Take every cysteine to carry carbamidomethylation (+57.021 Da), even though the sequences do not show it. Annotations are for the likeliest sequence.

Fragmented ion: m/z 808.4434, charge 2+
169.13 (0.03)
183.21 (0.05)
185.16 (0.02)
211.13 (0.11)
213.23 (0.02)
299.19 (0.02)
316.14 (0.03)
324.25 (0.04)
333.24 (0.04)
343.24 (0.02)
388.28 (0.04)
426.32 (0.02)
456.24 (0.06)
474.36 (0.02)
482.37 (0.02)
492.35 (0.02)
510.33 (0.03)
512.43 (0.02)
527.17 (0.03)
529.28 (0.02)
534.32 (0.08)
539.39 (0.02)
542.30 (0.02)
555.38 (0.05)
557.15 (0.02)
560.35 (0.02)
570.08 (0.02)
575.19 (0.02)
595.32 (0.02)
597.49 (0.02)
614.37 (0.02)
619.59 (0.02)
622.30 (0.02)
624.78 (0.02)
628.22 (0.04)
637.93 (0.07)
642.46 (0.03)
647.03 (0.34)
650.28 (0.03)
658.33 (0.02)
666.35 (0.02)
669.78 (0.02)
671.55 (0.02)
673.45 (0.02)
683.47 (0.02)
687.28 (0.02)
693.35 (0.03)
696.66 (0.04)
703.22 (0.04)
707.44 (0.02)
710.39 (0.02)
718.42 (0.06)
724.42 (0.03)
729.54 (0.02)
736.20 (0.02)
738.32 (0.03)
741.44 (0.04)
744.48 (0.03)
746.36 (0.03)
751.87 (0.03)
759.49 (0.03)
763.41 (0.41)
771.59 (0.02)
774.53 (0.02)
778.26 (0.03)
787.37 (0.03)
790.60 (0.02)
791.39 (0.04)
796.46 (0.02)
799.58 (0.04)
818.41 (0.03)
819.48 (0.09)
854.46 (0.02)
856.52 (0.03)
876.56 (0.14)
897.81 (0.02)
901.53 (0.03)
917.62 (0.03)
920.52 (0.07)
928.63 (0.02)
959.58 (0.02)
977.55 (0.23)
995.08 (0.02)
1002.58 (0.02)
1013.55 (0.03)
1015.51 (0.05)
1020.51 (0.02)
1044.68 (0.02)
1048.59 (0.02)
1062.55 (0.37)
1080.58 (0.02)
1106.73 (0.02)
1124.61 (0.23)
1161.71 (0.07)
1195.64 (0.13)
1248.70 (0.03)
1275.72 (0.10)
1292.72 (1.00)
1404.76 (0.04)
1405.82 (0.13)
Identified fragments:
534.32 → y6
718.42 → y8
819.48 → y9
920.52 → y10
977.55 → y11
1124.61 → y12
1195.64 → y13
1292.72 → y14
647.03 → y14^2
1405.82 → y15
211.13 → b2
324.25 → b3
492.35 → b5
1275.72 → y14-NH3
474.36 → b5-H2O
183.21 → a2
Putative peptide: LPIPAFGTTALGTGGSR (99%)
Modifications: none
Molecular formula: C72H118N20O22
Precursor error: -0.4 ppm
Intensity explained: 46%
Backbone bonds with an ion: 9 of 16
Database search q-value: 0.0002
Precursor neutral mass: 1614.872 Da
Residues whose order the peaks leave open: L1-P2, A10-L11, G12-R17

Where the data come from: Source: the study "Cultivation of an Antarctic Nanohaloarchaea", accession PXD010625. Sample conditions: run type: fraction series; organism: Candidatus Nanohaloarchaeum antarcticus with Halorubrum lacusprofundi (enrichment co-culture); material: cells (whole cell protein extract); extract: SDS-PAGE gel slice, in-gel trypsin digest; fraction: gel slice 95-175 kDa. Cleavage enzyme: trypsin. The instrument was Orbitrap Fusion Lumos. Fragment tolerance: 0.5 m/z.